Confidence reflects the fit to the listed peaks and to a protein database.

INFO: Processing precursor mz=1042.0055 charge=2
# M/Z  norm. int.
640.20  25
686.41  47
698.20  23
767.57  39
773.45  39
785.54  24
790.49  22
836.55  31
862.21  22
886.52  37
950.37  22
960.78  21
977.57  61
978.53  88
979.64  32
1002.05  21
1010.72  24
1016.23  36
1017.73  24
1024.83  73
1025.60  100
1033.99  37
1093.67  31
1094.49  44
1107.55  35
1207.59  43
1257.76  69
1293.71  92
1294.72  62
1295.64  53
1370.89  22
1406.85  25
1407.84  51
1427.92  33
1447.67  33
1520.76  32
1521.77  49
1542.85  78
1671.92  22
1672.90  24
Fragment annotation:
767.57 → y6
977.57 → y8 +PI
1293.71 → y11 +SND
1406.85 → y12 +L
1520.76 → y13 +N
790.49 → b7
773.45 → b7-NH3
1294.72 → y11 M+1
ID: M(ox)SNTLNLSNDPIENTLYK, 90%
Modifications: oxidation on M1
Theoretical neutral mass: 2081.9939 Da
Cleavages seen: 5 of 17
Precursor neutral mass: 2081.996 Da
Order not shown by the fragments: M1-L5, S8-D10, P11-I12, E13-K18

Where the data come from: Species in the dataset: Bathymodiolus thermophilus and Bathymodiolus azoricus. The sample: material: gill tissue. The sample was digested using trypsin. Low-resolution MS/MS; allow 0.5 m/z on fragment masses.